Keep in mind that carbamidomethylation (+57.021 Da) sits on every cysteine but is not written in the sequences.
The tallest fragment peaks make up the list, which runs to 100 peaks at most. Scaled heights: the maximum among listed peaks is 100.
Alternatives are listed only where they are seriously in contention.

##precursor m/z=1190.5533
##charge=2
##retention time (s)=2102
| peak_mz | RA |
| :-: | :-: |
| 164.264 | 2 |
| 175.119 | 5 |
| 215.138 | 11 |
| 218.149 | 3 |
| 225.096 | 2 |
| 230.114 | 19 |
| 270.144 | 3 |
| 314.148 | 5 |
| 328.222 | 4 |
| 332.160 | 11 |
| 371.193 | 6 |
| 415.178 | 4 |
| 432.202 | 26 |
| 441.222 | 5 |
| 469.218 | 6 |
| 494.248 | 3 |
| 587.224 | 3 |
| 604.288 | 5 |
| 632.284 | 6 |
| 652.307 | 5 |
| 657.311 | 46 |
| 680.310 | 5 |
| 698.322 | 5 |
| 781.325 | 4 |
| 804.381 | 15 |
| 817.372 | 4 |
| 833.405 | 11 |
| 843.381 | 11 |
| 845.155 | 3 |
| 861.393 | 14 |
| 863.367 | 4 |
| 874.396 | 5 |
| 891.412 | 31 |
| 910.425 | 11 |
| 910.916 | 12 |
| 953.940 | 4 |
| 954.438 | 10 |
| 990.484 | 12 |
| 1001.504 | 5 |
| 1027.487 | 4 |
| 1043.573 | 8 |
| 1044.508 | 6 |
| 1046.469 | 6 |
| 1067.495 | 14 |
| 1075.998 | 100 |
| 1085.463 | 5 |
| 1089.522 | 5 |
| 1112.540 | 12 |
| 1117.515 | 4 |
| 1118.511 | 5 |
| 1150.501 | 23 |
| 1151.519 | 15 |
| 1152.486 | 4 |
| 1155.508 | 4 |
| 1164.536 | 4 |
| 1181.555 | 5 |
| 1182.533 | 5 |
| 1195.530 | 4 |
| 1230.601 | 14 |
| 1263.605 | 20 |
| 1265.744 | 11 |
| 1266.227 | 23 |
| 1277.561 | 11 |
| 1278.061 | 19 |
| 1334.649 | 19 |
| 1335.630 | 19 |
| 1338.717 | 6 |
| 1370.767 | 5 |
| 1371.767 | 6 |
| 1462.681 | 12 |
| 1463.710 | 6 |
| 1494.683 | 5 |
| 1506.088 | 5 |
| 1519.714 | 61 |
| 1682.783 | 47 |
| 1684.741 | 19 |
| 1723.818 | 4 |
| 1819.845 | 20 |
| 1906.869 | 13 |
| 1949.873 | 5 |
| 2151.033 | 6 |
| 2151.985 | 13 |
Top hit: TQPFSHYGQALCVSFPQPCR, 99%
Modified residues: only the fixed ones
Molecular formula: C105H154N30O30S2
Calculated mass: 2379.0889 Da
Protein match: Aminopeptidase B (RNPEP, Q9H4A4)
Protein's organism: Homo sapiens
Measured neutral mass: 2379.092 Da
Order not fixed by the main ion series: T1-Q2, P18-C19
Peaks accounted for: 175.119 -> y1 | 225.096 -> internal SH | 230.114 -> b2 | 314.148 -> internal PFS-H2O | 332.160 -> internal PFS | 415.178 -> y3-NH3 | 432.202 -> y3 | 469.218 -> internal PFSH | 632.284 -> internal PFSHY | 657.311 -> y5 | 680.310 -> b6-H2O | 698.322 -> b6 | 804.381 -> y6 | 843.381 -> b7-H2O | 861.393 -> b7 | 874.396 -> y7-NH3 | 891.412 -> y7 | 910.425 -> y15++ | 910.916 -> b16++ | 953.940 -> y16++ | 990.484 -> y8 | 1027.487 -> y17++ | 1046.469 -> b9 | 1067.495 -> y18-NH3++ | 1075.998 -> y18++ | 1117.515 -> b10 | 1118.511 -> b10 isotope | 1150.501 -> y9 | 1181.555 -> p-H2O++ | 1230.601 -> b11 | 1263.605 -> y10 | 1334.649 -> y11 | 1462.681 -> y12 | 1519.714 -> y13 | 1682.783 -> y14 | 1723.818 -> b15 | 1819.845 -> y15 | 1906.869 -> y16

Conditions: Sample origin: Homo sapiens. Sample conditions: run type: fraction series; strain: Hep3B; material: cells; health: hepatocellular carcinoma; method: Q Exactive, data-dependent LC-MS/MS; fraction: fraction 16. Which fragmentation method? HCD.